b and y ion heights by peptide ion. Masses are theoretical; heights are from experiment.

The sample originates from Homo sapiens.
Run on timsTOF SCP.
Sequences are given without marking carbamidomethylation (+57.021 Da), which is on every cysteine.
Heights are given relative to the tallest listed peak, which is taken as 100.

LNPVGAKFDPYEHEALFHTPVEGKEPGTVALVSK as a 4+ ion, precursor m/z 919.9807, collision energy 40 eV
325.1870 = 42 b3
424.2554 = 41 b4
517.3344 = 77 y5
593.3455 = 77 y12++
616.4028 = 58 y6
680.4090 = 36 b7
755.9274 = 80 y15++
799.3859 = 69 b14++
827.4774 = 79 b8
834.9045 = 100 b15++
871.5247 = 78 y9
942.5043 = 63 b9
948.5149 = 47 y18++
964.9807 = 76 b17++
1000.5673 = 40 y10
1040.5754 = 74 y20++
1105.0968 = 80 y21++
1510.8475 = 71 y15

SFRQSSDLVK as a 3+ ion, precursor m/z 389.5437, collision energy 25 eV
391.2088 = 100 b3
466.7616 = 74 y8++
474.2922 = 66 y4
519.2674 = 58 b4
540.2958 = 55 y9++
561.3243 = 83 y5
606.2994 = 66 b5
648.3563 = 50 y6
808.3584 = 57 b7

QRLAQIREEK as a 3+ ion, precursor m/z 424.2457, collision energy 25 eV
276.1554 = 45 y2
285.1670 = 67 b2
398.2510 = 54 b3
433.7696 = 60 b7++
469.2881 = 77 b4
493.7851 = 100 y8++
498.2909 = 65 b8++
561.2991 = 50 y4
562.8122 = 60 b9++
597.3467 = 59 b5
674.3832 = 45 y5
710.4308 = 31 b6
873.4789 = 12 y7

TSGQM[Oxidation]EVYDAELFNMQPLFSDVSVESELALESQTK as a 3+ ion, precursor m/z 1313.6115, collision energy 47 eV
248.1605 = 56 y2
376.2191 = 61 y3
463.2511 = 55 y4
592.2937 = 76 y5
705.3777 = 83 y6
749.3134 = 48 b7
776.4149 = 7 y7
861.4256 = 9 y16++
1018.5415 = 6 y9
1040.0282 = 100 y19++
1098.4408 = 13 b10
1104.0575 = 94 y20++
1105.5735 = 17 y10
1234.6161 = 15 y11
1420.7166 = 52 y13

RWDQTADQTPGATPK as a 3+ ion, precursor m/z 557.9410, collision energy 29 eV
244.1656 = 25 y2
285.6659 = 39 y6++
293.6403 = 29 b4++
343.1877 = 28 b2
344.1641 = 40 b5++
345.2133 = 27 y3
379.6826 = 44 b6++
416.2504 = 17 y4
437.1961 = 32 b7++
458.2146 = 66 b3
473.2718 = 24 y5
551.7493 = 40 b9++
570.3246 = 100 y6
586.2732 = 41 b4
671.3723 = 25 y7
687.3209 = 23 b5
758.3574 = 54 y14++
758.3580 = 38 b6
763.3552 = 17 b14++
799.4308 = 32 y8
873.3849 = 9 b7
914.4578 = 27 y9
985.4949 = 7 y10
1001.4435 = 28 b8
1102.4912 = 10 b9

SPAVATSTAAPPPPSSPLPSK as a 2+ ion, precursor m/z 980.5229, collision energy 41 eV
256.1292 = 48 b3
331.1976 = 34 y3
355.1976 = 26 b4
426.2347 = 48 b5
527.2824 = 27 b6
541.3344 = 54 y5
614.3144 = 28 b7
628.3665 = 30 y6
715.3621 = 24 b8
786.3992 = 46 b9
857.4363 = 73 b10
909.5040 = 44 y9
1006.5568 = 22 y10
1051.5419 = 5 b12
1103.6095 = 100 y11
1148.5946 = 28 b13
1174.6466 = 27 y12
1245.6473 = 35 b14
1245.6837 = 35 y13

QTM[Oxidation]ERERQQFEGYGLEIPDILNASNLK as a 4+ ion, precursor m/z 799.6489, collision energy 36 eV
461.2718 = 61 y4
532.3090 = 52 y5
542.8035 = 100 y10++
599.3455 = 92 y11++
646.3519 = 36 y6
759.4359 = 27 y7
878.8890 = 31 b14++
987.5469 = 41 y9
999.9523 = 50 b16++
1056.4944 = 86 b17++
1084.5997 = 24 y10
1105.0208 = 60 b18++

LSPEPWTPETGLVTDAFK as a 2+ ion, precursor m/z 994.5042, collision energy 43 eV
427.2187 = 41 b4
480.2453 = 44 y4
524.2715 = 36 b5
581.2930 = 100 y5
710.3508 = 61 b6
811.3985 = 69 b7
850.4669 = 43 y8
1037.4939 = 29 b9
1177.6100 = 35 y11
1278.6576 = 41 y12
1464.7369 = 27 y13